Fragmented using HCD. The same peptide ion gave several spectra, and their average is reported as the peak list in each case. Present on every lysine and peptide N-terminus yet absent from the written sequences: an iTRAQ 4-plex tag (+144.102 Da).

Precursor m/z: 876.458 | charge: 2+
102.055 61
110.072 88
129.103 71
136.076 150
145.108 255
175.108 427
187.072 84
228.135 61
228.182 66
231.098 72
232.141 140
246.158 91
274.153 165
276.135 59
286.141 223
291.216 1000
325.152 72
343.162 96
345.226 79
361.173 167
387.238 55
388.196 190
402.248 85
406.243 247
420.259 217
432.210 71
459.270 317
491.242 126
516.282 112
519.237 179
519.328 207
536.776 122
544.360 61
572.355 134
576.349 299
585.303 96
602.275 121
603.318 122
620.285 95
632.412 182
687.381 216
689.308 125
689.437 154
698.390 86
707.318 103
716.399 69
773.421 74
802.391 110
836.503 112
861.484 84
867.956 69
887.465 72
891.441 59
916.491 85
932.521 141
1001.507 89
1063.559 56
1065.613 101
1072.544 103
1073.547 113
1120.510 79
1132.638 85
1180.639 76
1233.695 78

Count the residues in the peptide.
Peptide length = 13 residues.

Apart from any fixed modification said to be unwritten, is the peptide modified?
None to report.

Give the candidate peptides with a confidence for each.
#1 ENMTSLANDLIDK (0.99)

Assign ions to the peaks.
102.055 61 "imm(E)"
110.072 88 "none"
129.103 71 "none"
136.076 150 "none"
145.108 255 "intact tag"
175.108 427 "none"
187.072 84 "none"
228.135 61 "none"
228.182 66 "none"
231.098 72 "none"
232.141 140 "none"
246.158 91 "a1"
274.153 165 "b1"
276.135 59 "none"
286.141 223 "none"
291.216 1000 "y1"
325.152 72 "none"
343.162 96 "int(NDL)"
345.226 79 "none"
361.173 167 "none"
387.238 55 "none"
388.196 190 "b2"
402.248 85 "none"
406.243 247 "y2"
420.259 217 "none"
432.210 71 "none"
459.270 317 "none"
491.242 126 "a3"
516.282 112 "none"
519.237 179 "b3"
519.328 207 "y3"
536.776 122 "none"
544.360 61 "none"
572.355 134 "none"
576.349 299 "none"
585.303 96 "none"
602.275 121 "b4-H2O"
603.318 122 "none"
620.285 95 "b4"
632.412 182 "y4"
687.381 216 "none"
689.308 125 "b5-H2O"
689.437 154 "none"
698.390 86 "none"
707.318 103 "b5"
716.399 69 "none"
773.421 74 "none"
802.391 110 "b6-H2O"
836.503 112 "none"
861.484 84 "y6"
867.956 69 "precursor-NH3(2+)"
887.465 72 "none"
891.441 59 "b7"
916.491 85 "none"
932.521 141 "y7"
1001.507 89 "none"
1063.559 56 "none"
1065.613 101 "none"
1072.544 103 "none"
1073.547 113 "none"
1120.510 79 "b9"
1132.638 85 "y9"
1180.639 76 "none"
1233.695 78 "y10"

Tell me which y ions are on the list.
y1, y2, y3, y4, y6, y7, y9 and y10.